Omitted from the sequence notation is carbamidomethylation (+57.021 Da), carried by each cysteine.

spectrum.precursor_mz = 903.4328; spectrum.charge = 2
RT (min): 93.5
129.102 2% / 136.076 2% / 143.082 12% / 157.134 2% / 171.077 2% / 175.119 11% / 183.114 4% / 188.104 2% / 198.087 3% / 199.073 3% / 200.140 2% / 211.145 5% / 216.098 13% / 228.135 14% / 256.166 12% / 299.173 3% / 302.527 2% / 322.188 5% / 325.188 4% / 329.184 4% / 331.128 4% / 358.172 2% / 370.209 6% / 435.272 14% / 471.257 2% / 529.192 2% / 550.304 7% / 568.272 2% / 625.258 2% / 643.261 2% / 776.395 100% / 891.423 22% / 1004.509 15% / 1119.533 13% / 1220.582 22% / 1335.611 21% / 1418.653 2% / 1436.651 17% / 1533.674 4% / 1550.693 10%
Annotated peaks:
175.12	y1
322.19	y2
435.27	y3
550.30	y4
776.40	y6
891.42	y7
1004.51	y8
1119.53	y9
1220.58	y10
1335.61	y11
1436.65	y12
1550.69	y13
143.08	b2
256.17	b3
370.21	b4
471.26	b5
1418.65	y12-H2O
1533.67	y13-NH3
568.27	b6-H2O
188.10	int(NT-CO)
198.09	int(NT-H2O)
200.14	int(LN-CO)
216.10	int(NT)
228.14	int(LN)
299.17	int(ALN)
329.18	int(LNT)
331.13	int(NTD)
Suggested sequence: AALNTDTDLDPEDLFR, high, 99%
Modifications: none
Monoisotopic mass: 1804.8479 Da
Intensity explained: 91%
Backbone bonds with an ion: 13 of 15
Neutral mass: 1804.851 Da
Order taken from the database: P11-E12

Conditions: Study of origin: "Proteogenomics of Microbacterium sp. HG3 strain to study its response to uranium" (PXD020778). The sample is from Microbacterium sp. Proteolytic enzyme: trypsin. The mass spectrometer used for acquisition was Q Exactive HF.